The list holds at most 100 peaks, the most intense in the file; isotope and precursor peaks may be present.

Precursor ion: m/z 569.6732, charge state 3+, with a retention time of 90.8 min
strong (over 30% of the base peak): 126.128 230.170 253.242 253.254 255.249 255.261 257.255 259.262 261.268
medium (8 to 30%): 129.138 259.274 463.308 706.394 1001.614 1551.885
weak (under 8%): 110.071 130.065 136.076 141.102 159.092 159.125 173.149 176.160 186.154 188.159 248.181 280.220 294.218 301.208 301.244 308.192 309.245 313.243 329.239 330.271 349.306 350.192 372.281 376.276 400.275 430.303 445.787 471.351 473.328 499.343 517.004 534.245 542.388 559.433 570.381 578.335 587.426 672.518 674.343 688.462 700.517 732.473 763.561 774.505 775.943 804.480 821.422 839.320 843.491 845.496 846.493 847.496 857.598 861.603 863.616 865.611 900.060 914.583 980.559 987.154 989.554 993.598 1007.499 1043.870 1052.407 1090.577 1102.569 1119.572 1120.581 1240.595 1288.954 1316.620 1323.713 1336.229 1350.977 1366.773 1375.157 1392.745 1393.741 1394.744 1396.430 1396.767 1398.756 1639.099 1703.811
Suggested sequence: (+229.16)-K(+229.16)LWDQDSK(+229.16)
Conf.: highly likely
Elemental formula: C69[13C]12H130N15[15N]3O21
Theoretical neutral mass: 1705.9972 Da
Mass error: +0.4 ppm
Matched intensity: 23%
Bonds covered: 7 of 7
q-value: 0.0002
Observed mass: 1705.998 Da
Order taken from the database: none
What each peak is:
tag reporter	126.13
tag reporter	129.14
immonium W	159.09
cleaved tag	230.17
b1++	294.22
y1+	376.28
y2+	463.31
a1+	559.43
y3+	578.34
b1+	587.43
a2+	672.52
b2+	700.52
y4+	706.39
y5+	821.42
b4+	1001.61
y6+	1007.50
y7-H2O+	1102.57

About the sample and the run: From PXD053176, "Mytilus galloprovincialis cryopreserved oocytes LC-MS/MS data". Species sampled: Mytilus galloprovincialis. Protease used: trypsin. Recorded on LTQ Orbitrap Elite.